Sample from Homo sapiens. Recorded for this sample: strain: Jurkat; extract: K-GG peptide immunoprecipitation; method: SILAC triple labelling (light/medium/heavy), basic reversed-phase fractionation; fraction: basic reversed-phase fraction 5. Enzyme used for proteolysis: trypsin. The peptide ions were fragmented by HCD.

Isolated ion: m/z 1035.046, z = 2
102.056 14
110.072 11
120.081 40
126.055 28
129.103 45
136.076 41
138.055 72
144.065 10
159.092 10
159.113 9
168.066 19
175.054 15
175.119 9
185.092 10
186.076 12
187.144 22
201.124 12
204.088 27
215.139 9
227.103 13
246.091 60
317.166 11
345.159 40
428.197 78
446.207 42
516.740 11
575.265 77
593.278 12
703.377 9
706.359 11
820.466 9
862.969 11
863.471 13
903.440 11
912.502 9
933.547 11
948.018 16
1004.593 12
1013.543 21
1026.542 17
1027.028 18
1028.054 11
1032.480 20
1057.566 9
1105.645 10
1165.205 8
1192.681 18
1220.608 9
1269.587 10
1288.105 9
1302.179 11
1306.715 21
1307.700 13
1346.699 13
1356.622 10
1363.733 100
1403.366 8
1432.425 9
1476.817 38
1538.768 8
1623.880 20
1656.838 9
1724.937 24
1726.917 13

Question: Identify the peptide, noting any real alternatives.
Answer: (carb)-MAVTFIGNSTAIQELFKR
Reliability: very strong

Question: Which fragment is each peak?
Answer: 102.056: imm. E, 120.081: imm. F, 175.054: b1, 175.119: y1, 201.124: int VT, 246.091: b2, 317.166: a3, 345.159: b3, 428.197: b4-H2O, 446.207: b4, 575.265: b5-H2O, 593.278: b5, 706.359: b6, 820.466: y6, 862.969: y15++, 863.471: y15++ 13C, 912.502: y16++, 933.547: y7, 948.018: y17++, 1004.593: y8, 1026.542: precursor-NH3++, 1105.645: y9, 1192.681: y10, 1306.715: y11, 1346.699: y12-NH3, 1363.733: y12, 1476.817: y13, 1623.880: y14, 1724.937: y15

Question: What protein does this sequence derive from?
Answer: Tubulin beta chain (TUBB, P07437), residues 363 to 380.

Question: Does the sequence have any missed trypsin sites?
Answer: 1 altogether: after K17.

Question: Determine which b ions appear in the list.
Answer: b1, b2, b3, b4, b5 and b6.

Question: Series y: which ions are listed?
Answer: y1, y6, y7, y8, y9, y10, y11, y12, y13, y14, y15, y16 and y17.